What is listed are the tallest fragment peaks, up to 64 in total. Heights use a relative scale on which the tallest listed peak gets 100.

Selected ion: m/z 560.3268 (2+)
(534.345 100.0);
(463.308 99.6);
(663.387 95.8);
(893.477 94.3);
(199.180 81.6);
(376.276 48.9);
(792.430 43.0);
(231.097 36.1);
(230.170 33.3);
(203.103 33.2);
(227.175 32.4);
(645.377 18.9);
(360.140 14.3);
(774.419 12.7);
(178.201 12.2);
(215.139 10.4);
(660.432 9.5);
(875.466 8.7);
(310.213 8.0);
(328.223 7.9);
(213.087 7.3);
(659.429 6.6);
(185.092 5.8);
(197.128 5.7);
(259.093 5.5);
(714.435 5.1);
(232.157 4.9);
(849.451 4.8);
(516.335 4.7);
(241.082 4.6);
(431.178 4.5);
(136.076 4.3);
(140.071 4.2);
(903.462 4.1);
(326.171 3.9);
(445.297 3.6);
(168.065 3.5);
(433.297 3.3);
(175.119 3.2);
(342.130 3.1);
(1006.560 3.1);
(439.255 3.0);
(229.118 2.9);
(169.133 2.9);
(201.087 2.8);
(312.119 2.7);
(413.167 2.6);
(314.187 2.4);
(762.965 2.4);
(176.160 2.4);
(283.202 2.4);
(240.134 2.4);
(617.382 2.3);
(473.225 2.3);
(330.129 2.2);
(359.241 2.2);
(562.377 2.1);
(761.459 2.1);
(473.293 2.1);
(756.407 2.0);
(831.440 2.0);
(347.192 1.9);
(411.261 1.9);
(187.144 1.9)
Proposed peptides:
1. LITEEASK(+229.16) | 99%
Elemental formula: C46[13C]4H87N10[15N]O17 | Intensity explained: 88% | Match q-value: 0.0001 | Measured neutral mass: 1118.639 Da
What each peak is:
m/z 187.144: internal-IT-CO
m/z 197.128: internal-IT-H2O
m/z 199.180: a2
m/z 201.087: internal-EA
m/z 203.103: internal-TE-CO
m/z 213.087: internal-TE-H2O
m/z 215.139: internal-IT
m/z 227.175: b2
m/z 230.170: whole tag
m/z 231.097: internal-TE
m/z 241.082: internal-EE-H2O
m/z 259.093: internal-EE
m/z 310.213: b3-H2O
m/z 312.119: internal-EEA-H2O
m/z 328.223: b3
m/z 330.129: internal-EEA
m/z 342.130: internal-TEE-H2O
m/z 360.140: internal-TEE
m/z 376.276: y1
m/z 431.178: internal-TEEA
m/z 439.255: b4-H2O
m/z 445.297: y2-H2O
m/z 463.308: y2
m/z 473.225: internal-ITEE
m/z 516.335: y3-H2O
m/z 534.345: y3
m/z 645.377: y4-H2O
m/z 663.387: y4
m/z 774.419: y5-H2O
m/z 792.430: y5
m/z 875.466: y6-H2O
m/z 893.477: y6
m/z 1006.560: y7

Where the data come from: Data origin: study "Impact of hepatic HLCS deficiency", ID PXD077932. The biological material was derived from Mus musculus. Conditions of this sample: run type: fraction series; material: liver; genotype: Hlcs floxed; time: 24 h fasted; tmt mix: eGFP-injected control and iCre-injected Hlcs liver knockout; fraction: 4. Digest: trypsin. The spectra come from Orbitrap Fusion Lumos, and fragmentation was by HCD.